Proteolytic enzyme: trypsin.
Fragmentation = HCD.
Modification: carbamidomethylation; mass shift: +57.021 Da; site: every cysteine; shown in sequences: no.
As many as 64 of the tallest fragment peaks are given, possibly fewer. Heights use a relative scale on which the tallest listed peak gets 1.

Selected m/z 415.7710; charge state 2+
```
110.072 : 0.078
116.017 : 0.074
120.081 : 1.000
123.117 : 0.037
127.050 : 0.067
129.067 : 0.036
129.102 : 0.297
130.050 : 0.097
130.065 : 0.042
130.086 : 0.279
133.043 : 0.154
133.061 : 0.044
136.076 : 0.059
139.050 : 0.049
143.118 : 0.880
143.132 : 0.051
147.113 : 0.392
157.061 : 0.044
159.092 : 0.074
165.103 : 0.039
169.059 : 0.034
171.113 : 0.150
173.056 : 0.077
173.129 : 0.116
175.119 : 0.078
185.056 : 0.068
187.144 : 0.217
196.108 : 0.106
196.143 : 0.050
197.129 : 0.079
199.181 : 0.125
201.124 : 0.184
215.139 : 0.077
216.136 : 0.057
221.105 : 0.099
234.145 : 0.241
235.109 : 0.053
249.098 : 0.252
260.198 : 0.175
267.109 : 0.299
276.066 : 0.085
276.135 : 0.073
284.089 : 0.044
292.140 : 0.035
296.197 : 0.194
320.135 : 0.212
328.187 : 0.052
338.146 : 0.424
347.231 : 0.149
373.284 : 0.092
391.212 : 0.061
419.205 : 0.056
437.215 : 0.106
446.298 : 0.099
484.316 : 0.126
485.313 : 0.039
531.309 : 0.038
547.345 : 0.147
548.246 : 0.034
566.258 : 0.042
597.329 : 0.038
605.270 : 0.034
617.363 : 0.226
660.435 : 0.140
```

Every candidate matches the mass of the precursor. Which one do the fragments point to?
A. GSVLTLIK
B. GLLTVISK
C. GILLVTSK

Best fit: B

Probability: 99%
Peak assignments:
m/z 147.113: y1
m/z 234.145: y2
m/z 347.231: y3
m/z 446.298: y4
m/z 547.345: y5
m/z 660.435: y6
m/z 171.113: b2
m/z 484.316: b5
m/z 129.102: y1-H2O
m/z 130.086: y1-NH3
m/z 216.136: y2-H2O
m/z 215.139: y4-NH3^2
m/z 143.118: a2